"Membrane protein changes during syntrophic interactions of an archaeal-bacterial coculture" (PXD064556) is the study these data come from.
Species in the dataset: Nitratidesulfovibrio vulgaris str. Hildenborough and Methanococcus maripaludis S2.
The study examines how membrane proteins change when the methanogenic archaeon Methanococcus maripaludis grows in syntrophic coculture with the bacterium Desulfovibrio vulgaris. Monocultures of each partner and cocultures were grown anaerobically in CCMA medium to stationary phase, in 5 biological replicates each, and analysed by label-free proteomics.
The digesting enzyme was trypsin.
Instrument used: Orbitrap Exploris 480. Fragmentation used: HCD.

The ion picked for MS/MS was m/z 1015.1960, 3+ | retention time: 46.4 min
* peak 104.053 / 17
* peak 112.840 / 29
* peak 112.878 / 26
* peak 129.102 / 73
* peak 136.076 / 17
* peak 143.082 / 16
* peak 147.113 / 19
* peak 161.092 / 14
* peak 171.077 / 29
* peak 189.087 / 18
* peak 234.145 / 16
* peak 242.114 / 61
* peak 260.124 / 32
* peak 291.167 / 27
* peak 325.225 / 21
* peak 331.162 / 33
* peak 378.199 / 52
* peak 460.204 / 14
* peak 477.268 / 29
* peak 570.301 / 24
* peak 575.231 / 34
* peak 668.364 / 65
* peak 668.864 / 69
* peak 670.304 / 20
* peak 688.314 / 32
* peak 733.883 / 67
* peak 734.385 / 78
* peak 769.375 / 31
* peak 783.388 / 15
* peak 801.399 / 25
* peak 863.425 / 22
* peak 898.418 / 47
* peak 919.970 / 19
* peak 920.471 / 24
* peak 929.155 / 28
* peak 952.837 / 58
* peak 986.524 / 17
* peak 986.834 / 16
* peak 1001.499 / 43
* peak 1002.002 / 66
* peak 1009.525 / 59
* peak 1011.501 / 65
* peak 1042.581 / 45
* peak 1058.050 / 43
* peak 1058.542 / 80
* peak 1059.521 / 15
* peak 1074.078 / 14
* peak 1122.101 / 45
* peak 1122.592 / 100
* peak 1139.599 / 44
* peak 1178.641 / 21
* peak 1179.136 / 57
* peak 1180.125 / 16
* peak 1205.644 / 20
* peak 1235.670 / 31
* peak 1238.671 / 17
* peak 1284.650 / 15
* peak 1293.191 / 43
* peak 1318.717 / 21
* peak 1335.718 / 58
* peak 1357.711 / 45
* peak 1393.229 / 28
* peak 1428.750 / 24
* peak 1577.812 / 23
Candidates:
1. STAAEDLLKIYLGSDMPVKIEYEVSGSK (confident)
Modifications: none
Elemental formula: C135H219N31O46S
Monoisotopic mass: 3042.5471 Da
Matched intensity: 71%
Taxon: Methanococcus maripaludis
Observed mass: 3042.566 Da
Residues the ladder does not order: S1-T2, G13-D15, Y22-E23
Ion assignments:
imm(M) 104.053
y1-H2O 129.102
imm(Y) 136.076
internal AA 143.082
y1 147.113
a2 161.092
b2-H2O 171.077
b2 189.087
y2 234.145
b3-H2O 242.114
b3 260.124
y3 291.167
internal PVK 325.225
b4 331.162
y4 378.199
b5 460.204
y5 477.268
y10^2 570.301
b6 575.231
y12^2 668.364
y12^2+i 668.864
b7-H2O 670.304
b7 688.314
y13^2 733.883
y13^2+i 734.385
y7 769.375
b8-H2O 783.388
b8 801.399
y16^2 863.425
y8 898.418
y17^2 919.970
y17^2+i 920.471
y18^2 1001.499
y18^2+i 1002.002
parent-NH3^3 1009.525
y9 1011.501
b10 1042.581
y19^2 1058.050
y10 1139.599
y21^2 1178.641
y21^2+i 1179.136
b11 1205.644
y11 1238.671
y12 1335.718
b15 1577.812